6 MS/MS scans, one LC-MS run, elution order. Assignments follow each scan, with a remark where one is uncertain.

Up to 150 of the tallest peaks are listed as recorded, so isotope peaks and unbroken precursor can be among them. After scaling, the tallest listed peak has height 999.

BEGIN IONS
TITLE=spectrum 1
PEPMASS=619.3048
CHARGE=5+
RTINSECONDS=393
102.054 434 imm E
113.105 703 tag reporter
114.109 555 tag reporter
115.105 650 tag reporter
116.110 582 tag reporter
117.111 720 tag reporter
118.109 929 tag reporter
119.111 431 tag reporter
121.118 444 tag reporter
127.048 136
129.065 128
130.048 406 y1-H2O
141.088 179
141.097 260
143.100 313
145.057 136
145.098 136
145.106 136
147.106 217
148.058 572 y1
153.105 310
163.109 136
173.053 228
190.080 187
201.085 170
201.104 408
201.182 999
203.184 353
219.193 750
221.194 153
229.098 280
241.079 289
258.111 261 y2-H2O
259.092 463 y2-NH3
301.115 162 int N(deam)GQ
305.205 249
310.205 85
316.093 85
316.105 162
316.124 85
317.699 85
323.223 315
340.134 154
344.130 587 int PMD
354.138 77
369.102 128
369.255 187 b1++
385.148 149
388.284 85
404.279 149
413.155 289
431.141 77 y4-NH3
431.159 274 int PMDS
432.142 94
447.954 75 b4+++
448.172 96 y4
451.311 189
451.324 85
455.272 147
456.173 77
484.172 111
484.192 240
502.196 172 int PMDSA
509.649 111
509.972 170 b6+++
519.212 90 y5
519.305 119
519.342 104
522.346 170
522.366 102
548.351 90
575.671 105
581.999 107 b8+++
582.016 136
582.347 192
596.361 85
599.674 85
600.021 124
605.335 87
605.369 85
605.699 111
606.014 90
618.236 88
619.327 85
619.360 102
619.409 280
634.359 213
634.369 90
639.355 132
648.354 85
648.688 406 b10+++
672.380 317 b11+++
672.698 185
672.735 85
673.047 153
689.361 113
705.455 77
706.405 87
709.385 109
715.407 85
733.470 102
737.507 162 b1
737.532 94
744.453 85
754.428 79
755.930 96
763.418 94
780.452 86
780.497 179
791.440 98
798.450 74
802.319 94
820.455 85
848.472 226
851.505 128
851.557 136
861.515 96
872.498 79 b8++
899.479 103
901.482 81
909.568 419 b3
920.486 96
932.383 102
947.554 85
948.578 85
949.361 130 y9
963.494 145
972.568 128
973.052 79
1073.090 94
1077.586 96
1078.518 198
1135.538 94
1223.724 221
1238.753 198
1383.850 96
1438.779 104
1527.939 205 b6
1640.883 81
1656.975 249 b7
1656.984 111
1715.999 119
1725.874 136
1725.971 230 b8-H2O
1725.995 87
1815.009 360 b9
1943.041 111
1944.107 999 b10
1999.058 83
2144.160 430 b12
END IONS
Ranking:
- (itraq8)-K(itraq8)GDK(itraq8)ADESAEAEPMDSAN(deam)GQE (probable, 90%)

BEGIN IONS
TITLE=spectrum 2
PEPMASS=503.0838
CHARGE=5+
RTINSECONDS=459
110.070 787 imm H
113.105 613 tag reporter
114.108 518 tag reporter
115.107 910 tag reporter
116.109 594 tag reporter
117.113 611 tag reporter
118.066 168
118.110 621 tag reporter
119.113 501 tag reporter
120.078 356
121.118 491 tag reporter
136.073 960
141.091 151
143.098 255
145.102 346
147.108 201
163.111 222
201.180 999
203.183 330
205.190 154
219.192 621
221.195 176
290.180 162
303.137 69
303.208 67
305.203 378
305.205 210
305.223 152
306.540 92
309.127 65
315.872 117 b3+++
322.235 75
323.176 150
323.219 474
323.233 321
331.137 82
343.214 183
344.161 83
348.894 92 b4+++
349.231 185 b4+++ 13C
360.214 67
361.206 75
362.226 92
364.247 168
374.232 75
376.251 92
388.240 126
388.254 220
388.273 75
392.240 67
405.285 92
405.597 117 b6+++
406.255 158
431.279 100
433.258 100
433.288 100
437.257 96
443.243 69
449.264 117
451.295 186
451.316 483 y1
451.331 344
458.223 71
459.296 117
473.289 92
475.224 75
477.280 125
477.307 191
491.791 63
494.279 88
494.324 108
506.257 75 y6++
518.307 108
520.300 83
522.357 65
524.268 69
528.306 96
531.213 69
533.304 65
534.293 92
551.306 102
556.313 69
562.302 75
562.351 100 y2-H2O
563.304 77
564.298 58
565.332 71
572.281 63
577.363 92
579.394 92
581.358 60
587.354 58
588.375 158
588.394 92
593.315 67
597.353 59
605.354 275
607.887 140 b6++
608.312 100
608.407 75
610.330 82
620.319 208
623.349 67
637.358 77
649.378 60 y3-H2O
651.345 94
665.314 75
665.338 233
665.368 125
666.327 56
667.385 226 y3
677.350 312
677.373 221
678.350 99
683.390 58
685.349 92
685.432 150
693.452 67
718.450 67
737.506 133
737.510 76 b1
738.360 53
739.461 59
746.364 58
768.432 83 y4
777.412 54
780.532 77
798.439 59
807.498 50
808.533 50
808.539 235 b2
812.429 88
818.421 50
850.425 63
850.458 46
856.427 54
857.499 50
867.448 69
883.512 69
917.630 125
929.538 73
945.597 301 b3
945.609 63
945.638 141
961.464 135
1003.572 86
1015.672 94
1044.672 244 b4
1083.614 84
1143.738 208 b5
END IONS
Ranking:
- (itraq8)-K(itraq8)AHVVAVAN(deam)NETSEK(itraq8) at M+1 (outside chance, 35%)
- (itraq8)-K(itraq8)AHVVAVANN(deam)ETSEK(itraq8) at M+1 (outside chance, 30%)
- (itraq8)-K(itraq8)AHVVAVAN(deam)N(deam)ETSEK(itraq8) (outside chance, 25%)
The extra dalton could be deamidation or an isotope peak.

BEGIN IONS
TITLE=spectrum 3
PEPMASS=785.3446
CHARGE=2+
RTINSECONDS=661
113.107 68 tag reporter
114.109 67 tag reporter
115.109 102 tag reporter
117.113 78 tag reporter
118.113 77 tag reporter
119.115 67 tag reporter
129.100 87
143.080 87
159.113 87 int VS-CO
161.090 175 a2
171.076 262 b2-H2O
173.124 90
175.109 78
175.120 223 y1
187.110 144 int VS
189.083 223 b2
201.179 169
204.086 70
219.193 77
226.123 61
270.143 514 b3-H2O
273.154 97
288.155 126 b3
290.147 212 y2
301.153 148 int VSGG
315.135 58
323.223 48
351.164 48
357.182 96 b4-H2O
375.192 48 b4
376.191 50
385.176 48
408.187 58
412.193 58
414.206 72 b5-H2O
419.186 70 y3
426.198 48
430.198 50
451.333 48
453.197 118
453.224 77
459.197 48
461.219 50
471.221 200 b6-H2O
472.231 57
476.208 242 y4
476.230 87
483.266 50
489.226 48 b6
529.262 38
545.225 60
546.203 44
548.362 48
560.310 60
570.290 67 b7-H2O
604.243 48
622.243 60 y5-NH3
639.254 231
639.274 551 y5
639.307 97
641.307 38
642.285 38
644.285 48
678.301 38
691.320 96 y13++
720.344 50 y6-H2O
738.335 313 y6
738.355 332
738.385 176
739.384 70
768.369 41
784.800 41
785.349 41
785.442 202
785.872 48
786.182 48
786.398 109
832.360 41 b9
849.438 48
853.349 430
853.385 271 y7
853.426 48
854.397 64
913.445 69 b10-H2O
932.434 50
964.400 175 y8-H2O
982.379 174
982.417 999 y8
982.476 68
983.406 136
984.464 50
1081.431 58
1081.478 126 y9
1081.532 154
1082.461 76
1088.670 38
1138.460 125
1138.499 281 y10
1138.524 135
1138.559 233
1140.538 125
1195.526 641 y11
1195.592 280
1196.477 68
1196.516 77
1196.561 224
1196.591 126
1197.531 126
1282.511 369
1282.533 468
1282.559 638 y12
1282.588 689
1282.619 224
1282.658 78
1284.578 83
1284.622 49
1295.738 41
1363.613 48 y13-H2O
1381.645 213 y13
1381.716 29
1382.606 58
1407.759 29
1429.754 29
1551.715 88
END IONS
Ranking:
- STVSGGVEDVYGEDR (secure, 99%)

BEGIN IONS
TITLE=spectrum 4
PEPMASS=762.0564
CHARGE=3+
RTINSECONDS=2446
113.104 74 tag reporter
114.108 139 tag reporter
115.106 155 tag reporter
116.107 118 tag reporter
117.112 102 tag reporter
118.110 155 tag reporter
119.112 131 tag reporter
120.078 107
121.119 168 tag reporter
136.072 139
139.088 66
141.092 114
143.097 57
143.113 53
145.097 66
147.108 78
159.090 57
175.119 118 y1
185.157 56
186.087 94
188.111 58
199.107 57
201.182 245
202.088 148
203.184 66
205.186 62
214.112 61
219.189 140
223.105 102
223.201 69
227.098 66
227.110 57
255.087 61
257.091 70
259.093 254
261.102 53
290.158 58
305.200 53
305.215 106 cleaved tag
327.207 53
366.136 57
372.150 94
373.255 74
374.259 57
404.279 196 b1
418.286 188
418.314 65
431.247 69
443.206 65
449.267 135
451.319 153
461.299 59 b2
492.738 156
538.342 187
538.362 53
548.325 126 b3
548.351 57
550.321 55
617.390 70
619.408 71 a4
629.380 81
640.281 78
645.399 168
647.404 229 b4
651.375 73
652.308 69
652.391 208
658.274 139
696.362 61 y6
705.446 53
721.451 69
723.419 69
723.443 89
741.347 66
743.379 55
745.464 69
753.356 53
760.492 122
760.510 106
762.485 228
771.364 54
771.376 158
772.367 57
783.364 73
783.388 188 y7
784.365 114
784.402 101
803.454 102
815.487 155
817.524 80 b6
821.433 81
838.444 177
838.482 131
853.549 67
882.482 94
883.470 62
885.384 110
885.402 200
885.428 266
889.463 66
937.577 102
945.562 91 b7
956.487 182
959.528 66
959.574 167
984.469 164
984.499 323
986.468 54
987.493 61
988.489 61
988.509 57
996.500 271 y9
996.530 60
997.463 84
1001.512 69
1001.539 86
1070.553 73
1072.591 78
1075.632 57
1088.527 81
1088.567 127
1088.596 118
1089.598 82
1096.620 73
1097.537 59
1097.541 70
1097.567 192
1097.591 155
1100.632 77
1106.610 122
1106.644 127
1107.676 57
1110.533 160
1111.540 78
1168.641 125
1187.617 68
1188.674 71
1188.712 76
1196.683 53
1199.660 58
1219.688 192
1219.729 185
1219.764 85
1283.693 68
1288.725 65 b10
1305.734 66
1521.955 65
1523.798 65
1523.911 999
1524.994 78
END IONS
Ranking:
- (itraq8)-VGSVLGQEN(deam)VNVSFMSVGR (outside chance, 20%)
- (itraq8)-VGSVLGQENVN(deam)VSFMSVGR (outside chance, 10%)
- anything else (favoured, 70%)
Positional isomers that this scan does not fully resolve.

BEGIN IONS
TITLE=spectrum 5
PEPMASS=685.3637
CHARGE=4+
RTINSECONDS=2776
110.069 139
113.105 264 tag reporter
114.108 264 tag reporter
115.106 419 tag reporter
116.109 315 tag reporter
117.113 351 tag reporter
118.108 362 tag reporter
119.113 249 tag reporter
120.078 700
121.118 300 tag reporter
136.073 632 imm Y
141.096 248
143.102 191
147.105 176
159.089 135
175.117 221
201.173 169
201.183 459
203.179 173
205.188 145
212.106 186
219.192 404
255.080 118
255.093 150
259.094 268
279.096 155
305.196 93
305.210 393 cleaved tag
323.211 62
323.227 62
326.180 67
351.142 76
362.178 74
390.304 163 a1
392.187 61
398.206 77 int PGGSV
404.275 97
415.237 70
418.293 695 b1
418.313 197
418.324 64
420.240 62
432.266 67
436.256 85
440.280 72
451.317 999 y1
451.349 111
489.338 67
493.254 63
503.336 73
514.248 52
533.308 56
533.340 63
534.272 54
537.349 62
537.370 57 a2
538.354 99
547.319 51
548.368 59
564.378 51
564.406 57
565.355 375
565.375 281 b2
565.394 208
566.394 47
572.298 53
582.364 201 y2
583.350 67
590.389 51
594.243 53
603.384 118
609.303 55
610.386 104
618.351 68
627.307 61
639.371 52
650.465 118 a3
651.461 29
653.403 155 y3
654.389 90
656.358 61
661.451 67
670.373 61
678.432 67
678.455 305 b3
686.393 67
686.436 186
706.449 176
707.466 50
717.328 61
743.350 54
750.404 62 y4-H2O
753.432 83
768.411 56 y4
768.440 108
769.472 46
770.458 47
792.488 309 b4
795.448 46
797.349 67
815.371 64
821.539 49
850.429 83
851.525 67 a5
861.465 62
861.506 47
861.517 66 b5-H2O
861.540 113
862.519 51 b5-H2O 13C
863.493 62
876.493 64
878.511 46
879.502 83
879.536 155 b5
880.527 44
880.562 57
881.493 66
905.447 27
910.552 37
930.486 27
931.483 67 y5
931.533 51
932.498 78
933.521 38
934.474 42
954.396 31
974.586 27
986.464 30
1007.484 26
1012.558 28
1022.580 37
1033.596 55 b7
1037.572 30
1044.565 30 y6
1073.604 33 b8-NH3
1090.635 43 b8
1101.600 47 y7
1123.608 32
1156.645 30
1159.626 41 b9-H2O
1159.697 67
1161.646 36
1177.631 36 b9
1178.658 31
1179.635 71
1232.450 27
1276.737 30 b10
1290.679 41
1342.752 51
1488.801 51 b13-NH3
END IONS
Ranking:
- (itraq8)-LFINSPGGSVTAGMGIYDAMK(itraq8) at M+1 (secure, 99%)

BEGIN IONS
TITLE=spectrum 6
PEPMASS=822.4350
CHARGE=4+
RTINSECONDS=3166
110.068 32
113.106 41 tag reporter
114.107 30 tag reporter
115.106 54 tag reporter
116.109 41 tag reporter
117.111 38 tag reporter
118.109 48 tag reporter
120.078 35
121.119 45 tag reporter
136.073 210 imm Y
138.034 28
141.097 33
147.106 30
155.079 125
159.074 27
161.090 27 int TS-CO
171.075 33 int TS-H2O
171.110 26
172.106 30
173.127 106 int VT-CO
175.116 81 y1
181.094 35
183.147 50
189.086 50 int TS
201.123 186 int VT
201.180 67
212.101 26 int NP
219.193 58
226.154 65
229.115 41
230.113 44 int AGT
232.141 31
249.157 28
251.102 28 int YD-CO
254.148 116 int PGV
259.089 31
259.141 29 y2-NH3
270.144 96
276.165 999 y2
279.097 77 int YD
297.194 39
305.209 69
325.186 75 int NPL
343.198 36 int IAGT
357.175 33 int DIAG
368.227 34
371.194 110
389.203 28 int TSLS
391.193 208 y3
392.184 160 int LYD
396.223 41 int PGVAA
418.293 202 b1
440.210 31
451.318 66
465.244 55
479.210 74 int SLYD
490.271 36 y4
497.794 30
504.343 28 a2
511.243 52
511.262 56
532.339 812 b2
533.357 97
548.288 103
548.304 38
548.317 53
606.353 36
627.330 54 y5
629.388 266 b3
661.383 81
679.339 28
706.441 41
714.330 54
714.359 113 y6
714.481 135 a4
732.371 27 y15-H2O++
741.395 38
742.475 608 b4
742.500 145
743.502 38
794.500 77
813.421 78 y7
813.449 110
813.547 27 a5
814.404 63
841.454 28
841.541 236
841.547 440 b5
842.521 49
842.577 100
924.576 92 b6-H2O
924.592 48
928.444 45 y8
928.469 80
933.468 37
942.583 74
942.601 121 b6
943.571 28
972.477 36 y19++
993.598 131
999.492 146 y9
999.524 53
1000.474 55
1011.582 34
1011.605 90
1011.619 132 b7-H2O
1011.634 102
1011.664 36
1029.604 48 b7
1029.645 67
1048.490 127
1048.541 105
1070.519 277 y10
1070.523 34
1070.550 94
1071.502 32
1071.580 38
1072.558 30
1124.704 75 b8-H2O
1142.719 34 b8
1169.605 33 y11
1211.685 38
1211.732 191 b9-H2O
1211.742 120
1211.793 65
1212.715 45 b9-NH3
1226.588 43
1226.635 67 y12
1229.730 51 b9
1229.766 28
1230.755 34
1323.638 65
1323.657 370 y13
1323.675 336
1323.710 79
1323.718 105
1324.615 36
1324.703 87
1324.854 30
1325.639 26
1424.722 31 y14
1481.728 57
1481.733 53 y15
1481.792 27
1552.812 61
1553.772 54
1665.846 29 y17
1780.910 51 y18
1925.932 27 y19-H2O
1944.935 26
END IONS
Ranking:
- (itraq8)-LNPLVTSLSLYDIAGTPGVAADVSHVN(deam)TR at M+1 (probable, 90%)

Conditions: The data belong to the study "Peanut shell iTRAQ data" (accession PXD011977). Taxon: Arachis hypogaea. Proteomic identification and quantitation of peanut shells under different treatment conditions. Samples were iTRAQ-labelled, pooled into two multiplexed sets, and each set was separated into high-pH reversed-phase fractions analysed by LC-MS/MS. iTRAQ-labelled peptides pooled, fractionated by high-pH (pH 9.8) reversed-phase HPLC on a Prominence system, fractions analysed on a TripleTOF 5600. Experimental condition: run type: fraction series; material: shell; extract: high-pH reversed-phase peptide fraction; itraq channels: mixed treatment conditions. The sample was digested using trypsin. Measured on TripleTOF 5600.